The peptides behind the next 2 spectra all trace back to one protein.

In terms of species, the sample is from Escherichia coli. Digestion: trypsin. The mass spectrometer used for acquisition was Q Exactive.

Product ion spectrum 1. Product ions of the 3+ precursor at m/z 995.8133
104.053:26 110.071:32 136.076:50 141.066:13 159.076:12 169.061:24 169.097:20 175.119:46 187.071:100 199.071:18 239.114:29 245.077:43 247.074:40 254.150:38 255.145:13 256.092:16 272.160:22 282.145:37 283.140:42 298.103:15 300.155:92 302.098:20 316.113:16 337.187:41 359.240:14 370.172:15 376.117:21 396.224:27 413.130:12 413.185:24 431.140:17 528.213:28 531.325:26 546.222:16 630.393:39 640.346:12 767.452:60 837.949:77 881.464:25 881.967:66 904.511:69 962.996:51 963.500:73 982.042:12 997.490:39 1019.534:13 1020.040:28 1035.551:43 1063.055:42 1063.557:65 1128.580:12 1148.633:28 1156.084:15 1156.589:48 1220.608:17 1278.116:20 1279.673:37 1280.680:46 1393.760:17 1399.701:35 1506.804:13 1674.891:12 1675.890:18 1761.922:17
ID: EGIMDEGESLYSPANIMLMHHVTAALR, very high, 99%
What each peak is: Imm-M (104.05), Imm-H (110.07), Imm-Y (136.08), a2 (159.08), b2-18 (169.06), PA internal (169.10), y1 (175.12), b2 (187.07), DE internal (245.08), MD internal (247.07), a3 (272.16), b3-18 (282.15), PAN internal (283.14), EGE-18 internal (298.10), b3 (300.16), DEG internal (302.10), EGE internal (316.11), y3 (359.24), SPAN internal (370.17), MDE internal (376.12), PANI internal (396.22), b4-18 (413.19), DEGE internal (431.14), b5-18 (528.21), y5 (531.33), b5 (546.22), y6 (630.39), y11^2+ (640.35), y7 (767.45), y15^2+ (837.95), y16^2+ (881.46), y8 (904.51), y17^2+ (963.00), y17^2+ isotope (963.50), y18^2+ (1019.53), y18^2+ isotope (1020.04), y9 (1035.55), y19^2+ (1063.06), y19^2+ isotope (1063.56), y10 (1148.63), y21^2+ (1156.08), y22^2+ (1220.61), y23^2+ (1278.12), y11 (1279.67), y11 isotope (1280.68), y13 (1506.80), y15 (1674.89), y15 isotope (1675.89), y16 (1761.92)

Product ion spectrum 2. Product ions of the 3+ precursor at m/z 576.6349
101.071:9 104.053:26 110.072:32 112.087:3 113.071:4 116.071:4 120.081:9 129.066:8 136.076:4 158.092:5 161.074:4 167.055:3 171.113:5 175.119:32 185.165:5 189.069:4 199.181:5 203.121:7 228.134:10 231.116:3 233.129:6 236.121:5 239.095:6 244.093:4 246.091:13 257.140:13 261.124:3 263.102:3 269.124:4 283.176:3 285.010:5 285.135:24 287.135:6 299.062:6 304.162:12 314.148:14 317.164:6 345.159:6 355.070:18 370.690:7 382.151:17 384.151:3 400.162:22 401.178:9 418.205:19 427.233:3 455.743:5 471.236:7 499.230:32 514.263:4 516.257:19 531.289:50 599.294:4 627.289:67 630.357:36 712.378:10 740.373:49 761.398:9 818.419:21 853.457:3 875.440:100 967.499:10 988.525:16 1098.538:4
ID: HFDVQLLGGMVLNER, very high, 99%
What each peak is: Imm-Q (101.07), Imm-M (104.05), Imm-H (110.07), Imm-R-17 (112.09), Imm-F (120.08), y1-17 (158.09), GM-28 internal (161.07), LG internal (171.11), y1 (175.12), GM internal (189.07), MV-28 internal (203.12), VQ internal (228.13), MV internal (231.12), NE internal (244.09), GGM internal (246.09), a2 (257.14), FD internal (263.10), b2 (285.14), y2-17 (287.14), y2 (304.16), b5^2+ (314.15), GGMV internal (345.16), b6^2+ (370.69), b3-18 (382.15), b3 (400.16), y3-17 (401.18), y3 (418.21), b7^2+ (427.23), b8^2+ (455.74), a4 (471.24), b4 (499.23), y4-17 (514.26), y4 (531.29), a5 (599.29), b5 (627.29), y5 (630.36), a6 (712.38), b6 (740.37), y6 (761.40), y7 (818.42), b7 (853.46), y8 (875.44), b9 (967.50), y9 (988.53), b10 (1098.54)

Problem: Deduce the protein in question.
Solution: Protein translocase subunit SecA (secA, Q8X996).

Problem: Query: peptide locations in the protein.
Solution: HFDVQLLGGMVLNER (83-97), EGIMDEGESLYSPANIMLMHHVTAALR (289-315).

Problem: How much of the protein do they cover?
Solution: 42 of 901 residues, which is 5%.